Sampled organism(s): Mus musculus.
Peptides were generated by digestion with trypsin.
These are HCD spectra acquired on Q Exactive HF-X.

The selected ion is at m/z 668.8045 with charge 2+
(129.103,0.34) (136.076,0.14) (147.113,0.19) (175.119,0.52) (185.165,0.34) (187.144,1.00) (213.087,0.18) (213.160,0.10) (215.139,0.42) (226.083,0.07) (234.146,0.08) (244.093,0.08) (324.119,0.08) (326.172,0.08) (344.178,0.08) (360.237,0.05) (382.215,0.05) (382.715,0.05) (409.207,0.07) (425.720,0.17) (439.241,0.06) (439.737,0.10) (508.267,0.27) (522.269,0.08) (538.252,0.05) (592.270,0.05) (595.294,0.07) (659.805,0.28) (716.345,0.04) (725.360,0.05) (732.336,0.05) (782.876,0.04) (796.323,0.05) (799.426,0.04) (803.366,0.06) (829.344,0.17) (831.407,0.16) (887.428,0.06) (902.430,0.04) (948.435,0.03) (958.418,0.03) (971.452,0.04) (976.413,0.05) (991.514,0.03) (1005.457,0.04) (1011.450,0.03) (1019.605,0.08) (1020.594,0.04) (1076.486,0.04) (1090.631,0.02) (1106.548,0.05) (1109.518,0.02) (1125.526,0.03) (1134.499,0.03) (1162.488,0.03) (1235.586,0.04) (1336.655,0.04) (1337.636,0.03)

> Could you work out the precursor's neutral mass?
A neutral mass of 1335.594 Da follows from (m/z − 1.00728) × 2.

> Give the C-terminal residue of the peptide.
The residue is arginine (R).

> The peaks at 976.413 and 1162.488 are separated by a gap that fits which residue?
Taking the difference yields 186.075, in agreement with tryptophan (W), residue mass 186.079.

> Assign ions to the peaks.
175.119 = y1 +R | 508.267 = y3 +FW | 425.720 = y6++ +RAD | 244.093 = b2 +EN | 829.344 = b8 | 976.413 = b9 +F | 1162.488 = b10 +W | 948.435 = y7-NH3 | 1005.457 = y8-NH3 | 1076.486 = y9-NH3 | 538.252 = y9-H2O++ | 226.083 = b2-H2O | 1134.499 = a10 | 659.805 = precursor-H2O++

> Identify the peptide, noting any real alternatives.
1) ENAGDRADFWR - confident, 99%

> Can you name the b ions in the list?
b2, b8, b9 and b10.

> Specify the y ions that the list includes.
y1, y3 and y6.

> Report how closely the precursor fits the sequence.
Theoretical m/z = 668.8051, thus error = -0.9 ppm.